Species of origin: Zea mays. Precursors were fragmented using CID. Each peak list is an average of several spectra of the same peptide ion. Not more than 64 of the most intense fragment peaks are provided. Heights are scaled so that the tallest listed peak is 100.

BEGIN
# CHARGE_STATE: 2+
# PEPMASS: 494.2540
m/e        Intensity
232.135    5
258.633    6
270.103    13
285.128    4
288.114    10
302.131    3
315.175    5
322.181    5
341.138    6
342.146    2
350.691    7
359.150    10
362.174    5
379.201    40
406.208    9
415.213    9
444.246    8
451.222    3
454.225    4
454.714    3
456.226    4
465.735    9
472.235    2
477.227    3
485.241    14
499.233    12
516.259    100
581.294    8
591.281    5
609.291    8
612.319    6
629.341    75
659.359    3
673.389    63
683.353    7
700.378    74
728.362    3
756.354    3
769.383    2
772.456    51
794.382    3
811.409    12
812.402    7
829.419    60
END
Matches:
1. GTEALHFGR, 0.99
PTMs: none
Matched intensity: 79%
Bond coverage: 7 of 8
Residues the ladder does not order: G8-R9
Fragment ions:
232.14,y2
258.63,y4^2+
270.10,b3-H2O
285.13,int. HF
288.11,b3
302.13,int. TEA
315.18,y5^2+
322.18,int. ALH
341.14,b4-H2O
342.15,int. HFG
350.69,y6^2+
359.15,b4
362.17,y3-NH3
379.20,y3
406.21,y7-H2O^2+
415.21,y7^2+
451.22,int. EALH
454.23,b5-H2O
465.74,y8^2+
472.24,b5
485.24,parent-H2O^2+
499.23,y4-NH3
516.26,y4
581.29,a6
591.28,b6-H2O
609.29,b6
612.32,y5-NH3
629.34,y5
683.35,y6-NH3
700.38,y6
728.36,a7
756.35,b7
811.41,y7-H2O
812.40,y7-H2O iso1
829.42,y7